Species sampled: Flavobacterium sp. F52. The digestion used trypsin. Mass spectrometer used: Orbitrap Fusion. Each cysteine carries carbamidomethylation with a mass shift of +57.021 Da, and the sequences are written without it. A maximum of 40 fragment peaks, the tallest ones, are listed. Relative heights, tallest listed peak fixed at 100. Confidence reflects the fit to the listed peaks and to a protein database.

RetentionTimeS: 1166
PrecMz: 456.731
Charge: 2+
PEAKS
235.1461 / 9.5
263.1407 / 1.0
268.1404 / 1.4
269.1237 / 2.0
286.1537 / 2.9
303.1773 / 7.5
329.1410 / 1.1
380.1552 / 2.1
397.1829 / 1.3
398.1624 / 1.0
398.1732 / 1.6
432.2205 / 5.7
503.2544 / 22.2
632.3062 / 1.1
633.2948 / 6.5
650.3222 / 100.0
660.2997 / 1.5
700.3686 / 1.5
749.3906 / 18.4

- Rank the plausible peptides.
  YVFAEQR
Conf.: 99%

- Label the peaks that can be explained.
  303.1773 (y2); 432.2205 (y3); 503.2544 (y4); 650.3222 (y5); 749.3906 (y6); 263.1407 (b2); 286.1537 (y2-NH3); 632.3062 (y5-H2O); 633.2948 (y5-NH3); 235.1461 (a2)

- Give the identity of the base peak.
  Peak m/z 650.3222 -> y5: the last 5 residues (FAEQR), charge 1+.

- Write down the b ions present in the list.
  b2.

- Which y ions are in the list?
  y2, y3, y4, y5 and y6.

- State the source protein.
  Sulfatase (NU08_0747, A0A444W243, Flavobacterium anhuiense), residues 440 to 446 (other genes whose proteins hold it: 1).